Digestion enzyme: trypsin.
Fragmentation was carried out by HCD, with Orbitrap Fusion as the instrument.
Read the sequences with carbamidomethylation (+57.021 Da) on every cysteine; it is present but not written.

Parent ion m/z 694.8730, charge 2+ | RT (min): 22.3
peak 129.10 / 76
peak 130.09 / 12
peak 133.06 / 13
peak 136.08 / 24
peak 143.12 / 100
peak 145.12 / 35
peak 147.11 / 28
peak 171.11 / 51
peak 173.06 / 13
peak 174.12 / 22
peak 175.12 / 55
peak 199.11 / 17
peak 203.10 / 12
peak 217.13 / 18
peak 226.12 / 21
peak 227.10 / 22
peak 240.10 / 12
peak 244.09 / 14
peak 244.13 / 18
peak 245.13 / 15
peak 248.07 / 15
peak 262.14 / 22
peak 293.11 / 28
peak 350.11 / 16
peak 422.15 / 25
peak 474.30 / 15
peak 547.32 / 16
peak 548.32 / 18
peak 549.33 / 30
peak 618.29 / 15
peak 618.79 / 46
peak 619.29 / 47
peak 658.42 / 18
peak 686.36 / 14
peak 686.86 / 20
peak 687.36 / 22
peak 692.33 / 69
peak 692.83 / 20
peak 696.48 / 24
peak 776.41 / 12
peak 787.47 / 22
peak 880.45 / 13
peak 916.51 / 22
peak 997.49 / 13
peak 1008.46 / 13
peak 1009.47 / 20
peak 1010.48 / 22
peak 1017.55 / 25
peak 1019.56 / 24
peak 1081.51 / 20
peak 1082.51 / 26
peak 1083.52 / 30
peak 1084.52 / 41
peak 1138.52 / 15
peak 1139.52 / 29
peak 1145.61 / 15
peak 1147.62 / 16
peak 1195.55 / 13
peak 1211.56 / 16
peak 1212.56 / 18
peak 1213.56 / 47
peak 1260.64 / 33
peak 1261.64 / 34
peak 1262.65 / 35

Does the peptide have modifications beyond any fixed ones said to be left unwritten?
The answer is yes: deamidation on Q6.

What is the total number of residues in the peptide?
Peptide length = 12 residues.

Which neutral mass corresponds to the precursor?
Taking the proton mass 1.00728 off the m/z and then multiplying by 2 gives 1387.731 Da.

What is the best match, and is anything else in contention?
KDQTEQ[+0.9840]ALTVVR (confidence 99%)

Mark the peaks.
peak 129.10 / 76 none
peak 130.09 / 12 none
peak 133.06 / 13 none
peak 136.08 / 24 none
peak 143.12 / 100 none
peak 145.12 / 35 none
peak 147.11 / 28 none
peak 171.11 / 51 none
peak 173.06 / 13 none
peak 174.12 / 22 none
peak 175.12 / 55 y1
peak 199.11 / 17 none
peak 203.10 / 12 none
peak 217.13 / 18 none
peak 226.12 / 21 b2-H2O
peak 227.10 / 22 b2-NH3
peak 240.10 / 12 none
peak 244.09 / 14 none
peak 244.13 / 18 b2
peak 245.13 / 15 none
peak 248.07 / 15 none
peak 262.14 / 22 none
peak 293.11 / 28 none
peak 350.11 / 16 none
peak 422.15 / 25 none
peak 474.30 / 15 y4
peak 547.32 / 16 none
peak 548.32 / 18 none
peak 549.33 / 30 none
peak 618.29 / 15 none
peak 618.79 / 46 none
peak 619.29 / 47 none
peak 658.42 / 18 y6
peak 686.36 / 14 prec-NH3^2+
peak 686.86 / 20 prec-NH3^2+ 13C
peak 687.36 / 22 prec-NH3^2+ 13C2
peak 692.33 / 69 none
peak 692.83 / 20 none
peak 696.48 / 24 none
peak 776.41 / 12 none
peak 787.47 / 22 y7
peak 880.45 / 13 none
peak 916.51 / 22 y8
peak 997.49 / 13 none
peak 1008.46 / 13 none
peak 1009.47 / 20 none
peak 1010.48 / 22 none
peak 1017.55 / 25 y9
peak 1019.56 / 24 none
peak 1081.51 / 20 none
peak 1082.51 / 26 none
peak 1083.52 / 30 none
peak 1084.52 / 41 none
peak 1138.52 / 15 none
peak 1139.52 / 29 none
peak 1145.61 / 15 y10
peak 1147.62 / 16 none
peak 1195.55 / 13 none
peak 1211.56 / 16 none
peak 1212.56 / 18 none
peak 1213.56 / 47 none
peak 1260.64 / 33 y11
peak 1261.64 / 34 y11 13C
peak 1262.65 / 35 y11 13C2

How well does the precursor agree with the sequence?
Since the calculated m/z is 694.8726, the error works out to +0.5 ppm.

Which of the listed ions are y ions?
y1, y4, y6, y7, y8, y9, y10 and y11.

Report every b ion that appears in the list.
b2.

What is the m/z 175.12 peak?
The ion observed at m/z 175.12 is y1. It represents the last residue (R), charge 1+.